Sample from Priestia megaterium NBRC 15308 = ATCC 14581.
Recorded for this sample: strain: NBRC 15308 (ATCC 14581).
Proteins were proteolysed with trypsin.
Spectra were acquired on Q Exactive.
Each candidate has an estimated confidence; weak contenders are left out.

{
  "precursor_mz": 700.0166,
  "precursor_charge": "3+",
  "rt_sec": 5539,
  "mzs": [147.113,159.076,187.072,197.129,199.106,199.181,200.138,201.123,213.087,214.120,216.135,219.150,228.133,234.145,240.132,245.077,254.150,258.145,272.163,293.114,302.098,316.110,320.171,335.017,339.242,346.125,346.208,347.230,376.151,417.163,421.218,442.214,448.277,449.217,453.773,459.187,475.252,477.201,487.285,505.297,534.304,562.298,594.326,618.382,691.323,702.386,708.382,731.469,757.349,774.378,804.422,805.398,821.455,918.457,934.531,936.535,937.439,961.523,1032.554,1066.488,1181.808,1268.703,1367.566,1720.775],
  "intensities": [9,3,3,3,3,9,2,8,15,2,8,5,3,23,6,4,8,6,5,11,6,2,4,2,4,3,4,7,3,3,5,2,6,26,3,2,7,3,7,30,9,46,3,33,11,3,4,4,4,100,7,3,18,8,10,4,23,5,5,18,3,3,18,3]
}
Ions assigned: 774.378 (b6) | 562.298 (b4) | 618.382 (y6) | 505.297 (y5) | 449.217 (b3) | 937.439 (b7) | 234.145 (y2) | 1066.488 (b8) | 1367.566 (b11) | 213.087 (PD internal) | 293.114 (YE internal) | 147.113 (y1) | 534.304 (a4) | 254.150 (IGT-H2O internal) | 201.123 (LS internal) | 216.135 (y2-H2O) | 487.285 (y5-H2O) | 347.230 (y3) | 448.277 (y4) | 302.098 (ADD internal) | 961.523 (y9) | 272.163 (IGT internal) | 1032.554 (y10) | 421.218 (a3) | 320.171 (b2) | 757.349 (b6-NH3) | 731.469 (y7) | 376.151 (PDY internal) | 159.076 (GT internal) | 187.072 (AD internal)
First choice: RYELPDYEADDIIGTLSK
Confidence in the match: near certain
Error: +0.6 ppm
Share of listed intensity explained: 74%
Cleavages seen: 14 of 17
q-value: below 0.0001
Protein: DNA polymerase I (polA, A0A0B6AR00)
Organism: Priestia megaterium
Precursor neutral mass: 2097.028 Da
Order not fixed by the main ion series: R1-Y2, P5-D6